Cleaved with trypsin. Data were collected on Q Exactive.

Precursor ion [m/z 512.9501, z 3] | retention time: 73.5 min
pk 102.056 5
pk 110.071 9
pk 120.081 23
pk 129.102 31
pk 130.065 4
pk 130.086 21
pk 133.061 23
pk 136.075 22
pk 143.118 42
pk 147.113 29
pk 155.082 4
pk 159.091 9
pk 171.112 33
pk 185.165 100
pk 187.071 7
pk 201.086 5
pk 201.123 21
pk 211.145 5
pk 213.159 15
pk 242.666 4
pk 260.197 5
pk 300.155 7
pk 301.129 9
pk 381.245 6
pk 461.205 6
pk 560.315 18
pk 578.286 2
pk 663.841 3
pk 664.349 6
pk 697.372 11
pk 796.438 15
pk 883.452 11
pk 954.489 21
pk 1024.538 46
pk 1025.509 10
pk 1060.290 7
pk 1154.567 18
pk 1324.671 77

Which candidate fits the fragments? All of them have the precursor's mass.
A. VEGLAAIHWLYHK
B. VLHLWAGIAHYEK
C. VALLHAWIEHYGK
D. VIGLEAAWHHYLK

The answer is VIGLEAAWHHYLK, option D.

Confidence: 99%
Interpreted peaks: a2 (185.165), y11 (1324.671), internal-IG-CO (143.118), internal-IG (171.112), y1-H2O (129.102), y1 (147.113), imm Y (136.075), y7 (954.489), y1-NH3 (130.086), y9 (1154.567), y4 (560.315), b2 (213.159), y5 (697.372), y6 (883.452), internal-HY (301.129), imm W (159.091), imm H (110.071), internal-GLE (300.155), internal-WHH (461.205), internal-EA (201.086), imm E (102.056), y2 (260.197)